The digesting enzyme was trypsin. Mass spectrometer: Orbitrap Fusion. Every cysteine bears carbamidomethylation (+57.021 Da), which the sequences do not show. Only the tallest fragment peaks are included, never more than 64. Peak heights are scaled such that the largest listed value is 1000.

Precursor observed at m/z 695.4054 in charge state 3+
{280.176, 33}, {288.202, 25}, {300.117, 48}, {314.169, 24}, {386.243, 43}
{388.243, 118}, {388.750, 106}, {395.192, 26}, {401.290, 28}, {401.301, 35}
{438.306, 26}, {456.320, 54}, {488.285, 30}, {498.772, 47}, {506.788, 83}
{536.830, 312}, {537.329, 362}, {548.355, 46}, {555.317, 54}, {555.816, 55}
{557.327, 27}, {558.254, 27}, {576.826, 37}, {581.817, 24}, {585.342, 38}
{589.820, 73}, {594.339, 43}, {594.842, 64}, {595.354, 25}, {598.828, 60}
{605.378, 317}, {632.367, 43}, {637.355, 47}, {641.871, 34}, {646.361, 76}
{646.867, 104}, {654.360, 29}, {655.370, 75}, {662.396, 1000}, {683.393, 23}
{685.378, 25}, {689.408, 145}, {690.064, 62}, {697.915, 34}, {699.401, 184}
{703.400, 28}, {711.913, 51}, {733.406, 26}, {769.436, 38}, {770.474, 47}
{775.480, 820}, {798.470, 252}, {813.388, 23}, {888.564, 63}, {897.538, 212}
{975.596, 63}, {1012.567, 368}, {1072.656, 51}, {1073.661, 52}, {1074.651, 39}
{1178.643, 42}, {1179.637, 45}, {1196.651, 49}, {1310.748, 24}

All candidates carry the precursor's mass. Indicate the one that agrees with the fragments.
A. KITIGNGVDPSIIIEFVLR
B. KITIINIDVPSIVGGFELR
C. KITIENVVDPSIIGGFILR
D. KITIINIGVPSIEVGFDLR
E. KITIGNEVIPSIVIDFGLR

Option C: KITIENVVDPSIIGGFILR. The matched b and y ions number 2 for A, 2 for B, 23 for C, 2 for D and 3 for E.

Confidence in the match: 99%
Annotated peaks: 288.202 = y2, 401.290 = y3, 548.355 = y4, 605.378 = y5, 662.396 = y6, 775.480 = y7, 388.243 = y7++, 888.564 = y8, 975.596 = y9, 1072.656 = y10, 536.830 = y10++, 594.339 = y11++, 456.320 = b4, 699.401 = b6, 798.470 = b7, 897.538 = b8, 1012.567 = b9, 506.788 = b9++, 555.317 = b10++, 1196.651 = b11, 598.828 = b11++, 655.370 = b12++, 711.913 = b13++, 585.342 = y11-H2O++, 438.306 = b4-H2O, 1178.643 = b11-H2O, 589.820 = b11-H2O++, 646.361 = b12-H2O++, 703.400 = b13-NH3++, 770.474 = a7, 689.408 = p-H2O+++, 300.117 = internal-DPS, 314.169 = internal-VVD, 537.329 = y10++ isotope, 555.816 = b10++ isotope, 646.867 = b12-H2O++ isotope, 1073.661 = y10 isotope, 1179.637 = b11-H2O isotope